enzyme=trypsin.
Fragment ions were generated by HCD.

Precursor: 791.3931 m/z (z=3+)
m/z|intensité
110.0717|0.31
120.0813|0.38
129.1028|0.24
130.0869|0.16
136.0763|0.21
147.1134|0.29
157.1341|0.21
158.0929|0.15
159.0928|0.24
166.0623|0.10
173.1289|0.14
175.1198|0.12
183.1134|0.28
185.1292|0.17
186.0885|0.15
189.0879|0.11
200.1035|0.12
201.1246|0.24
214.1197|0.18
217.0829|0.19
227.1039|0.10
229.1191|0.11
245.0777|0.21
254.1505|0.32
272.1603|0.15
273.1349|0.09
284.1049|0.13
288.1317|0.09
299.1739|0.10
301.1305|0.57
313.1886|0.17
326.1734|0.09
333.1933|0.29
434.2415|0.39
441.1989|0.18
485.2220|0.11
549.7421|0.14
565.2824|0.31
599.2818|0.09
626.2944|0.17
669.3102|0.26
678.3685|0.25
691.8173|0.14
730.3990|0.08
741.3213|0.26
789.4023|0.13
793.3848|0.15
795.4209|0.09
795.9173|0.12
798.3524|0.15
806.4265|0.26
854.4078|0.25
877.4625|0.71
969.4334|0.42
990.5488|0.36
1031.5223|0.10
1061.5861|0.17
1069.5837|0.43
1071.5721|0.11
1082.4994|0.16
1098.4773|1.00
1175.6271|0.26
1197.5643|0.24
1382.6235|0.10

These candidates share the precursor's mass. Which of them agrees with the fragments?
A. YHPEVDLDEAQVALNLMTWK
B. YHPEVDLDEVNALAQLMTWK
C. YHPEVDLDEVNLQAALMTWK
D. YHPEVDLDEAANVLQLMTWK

Answer: B, YHPEVDLDEVNALAQLMTWK. How many b and y ions match? 13 for A, 21 for B, 17 for C and 14 for D.

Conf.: secure
Marked peaks:
- immonium H, 110.07
- y(1)-18, 129.10
- y(1)-17, 130.09
- immonium Y, 136.08
- y(1), 147.11
- AL-28 internal, 157.13
- NA-28 internal, 158.09
- immonium W, 159.09
- AL internal, 185.13
- NA internal, 186.09
- AQ internal, 200.10
- EV-28 internal, 201.12
- VN internal, 214.12
- DE-28 internal, 217.08
- PE internal, 227.10
- EV internal, 229.12
- DE internal, 245.08
- a(2), 273.13
- NAL internal, 299.17
- b(2), 301.13
- LAQ internal, 313.19
- PEV internal, 326.17
- y(2), 333.19
- y(3), 434.24
- PEVD internal, 441.20
- b(8)^2+, 485.22
- b(9)^2+, 549.74
- y(4), 565.28
- b(10)^2+, 599.28
- b(5), 626.29
- PEVDLD internal, 669.31
- y(5), 678.37
- b(12)^2+, 691.82
- b(6), 741.32
- y(6)-17, 789.40
- y(6), 806.43
- b(7), 854.41
- y(7), 877.46
- b(8), 969.43
- y(8), 990.55
- y(9), 1061.59
- b(9), 1098.48
- y(10), 1175.63
- b(12), 1382.62